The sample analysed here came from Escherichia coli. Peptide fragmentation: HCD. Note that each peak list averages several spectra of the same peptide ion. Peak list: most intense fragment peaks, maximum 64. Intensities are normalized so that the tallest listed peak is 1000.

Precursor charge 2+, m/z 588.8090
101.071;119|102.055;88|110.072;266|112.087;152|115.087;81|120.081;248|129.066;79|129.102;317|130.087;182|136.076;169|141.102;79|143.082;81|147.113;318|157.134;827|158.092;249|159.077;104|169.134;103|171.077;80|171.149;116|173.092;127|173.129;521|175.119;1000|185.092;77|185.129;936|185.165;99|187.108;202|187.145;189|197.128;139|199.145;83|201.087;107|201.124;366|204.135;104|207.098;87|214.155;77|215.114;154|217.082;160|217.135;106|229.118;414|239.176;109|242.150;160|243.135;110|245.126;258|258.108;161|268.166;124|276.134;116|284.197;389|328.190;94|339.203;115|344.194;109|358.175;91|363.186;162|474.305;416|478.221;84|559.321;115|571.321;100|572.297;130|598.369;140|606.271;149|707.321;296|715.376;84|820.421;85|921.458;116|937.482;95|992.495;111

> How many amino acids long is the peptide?
Residue count: 12.

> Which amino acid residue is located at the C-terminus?
Lysine, i.e. K.

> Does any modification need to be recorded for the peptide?
Modifications to report: none.

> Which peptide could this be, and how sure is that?
ALATITGADSEK (99%)

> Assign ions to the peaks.
E immonium 102.055; y1-H2O+ 129.102; y1-NH3+ 130.087; y1+ 147.113; a2+ 157.134; b2+ 185.129; b4-H2O+ 339.203; y3+ 363.186; y4+ 478.221; y6+ 606.271; y7+ 707.321; y8+ 820.421; y9+ 921.458; y10+ 992.495

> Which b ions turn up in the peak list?
b2.

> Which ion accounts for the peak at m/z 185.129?
Assignment for m/z 185.129: b2+, i.e. the first 2 residues (AL), charge 1+.